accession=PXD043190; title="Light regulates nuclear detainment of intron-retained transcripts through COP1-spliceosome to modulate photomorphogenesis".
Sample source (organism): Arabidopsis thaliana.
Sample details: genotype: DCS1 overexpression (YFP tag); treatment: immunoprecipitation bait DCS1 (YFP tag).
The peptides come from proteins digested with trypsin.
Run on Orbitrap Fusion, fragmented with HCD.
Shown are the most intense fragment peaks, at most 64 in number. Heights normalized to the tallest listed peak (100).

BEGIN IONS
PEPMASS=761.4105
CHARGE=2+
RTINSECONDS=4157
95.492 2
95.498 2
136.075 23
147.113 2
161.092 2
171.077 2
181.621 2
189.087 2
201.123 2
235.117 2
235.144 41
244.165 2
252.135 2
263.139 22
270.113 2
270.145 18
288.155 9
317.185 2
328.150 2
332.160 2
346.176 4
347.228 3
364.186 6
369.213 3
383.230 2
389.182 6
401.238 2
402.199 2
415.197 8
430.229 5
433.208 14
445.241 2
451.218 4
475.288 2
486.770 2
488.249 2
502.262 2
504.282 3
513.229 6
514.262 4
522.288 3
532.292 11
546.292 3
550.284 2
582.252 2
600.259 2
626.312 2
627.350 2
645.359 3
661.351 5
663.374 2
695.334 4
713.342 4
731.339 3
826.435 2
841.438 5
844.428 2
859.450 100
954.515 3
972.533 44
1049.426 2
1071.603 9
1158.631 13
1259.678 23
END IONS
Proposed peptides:
  YVTSVLPTEGQSLK [confident, 99%]
Molecular formula: C68H112N16O23; Theoretical neutral mass: 1520.8086 Da; Share of listed intensity explained: 82%; Bond coverage: 9 of 13; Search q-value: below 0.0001; Precursor neutral mass: 1520.806 Da
Marked peaks:
immonium Y	136.075
y1	147.113
internal TS-CO	161.092
internal TS-H2O	171.077
internal TS	189.087
internal VT	201.123
a2	235.144
b2	263.139
internal VTS-H2O	270.145
internal VTS	288.155
internal PTE	328.150
b3-H2O	346.176
y3	347.228
b3	364.186
internal TSVL	401.238
y8(2+)	430.229
b4-H2O	433.208
b4	451.218
y4	475.288
y9(2+)	486.770
internal PTEGQ	513.229
a5	522.288
b5	550.284
internal PTEGQS	600.259
b6-H2O	645.359
y6	661.351
b6	663.374
y8-H2O	841.438
y8	859.450
y9-H2O	954.515
y9	972.533
y10	1071.603
y11	1158.631
y12	1259.678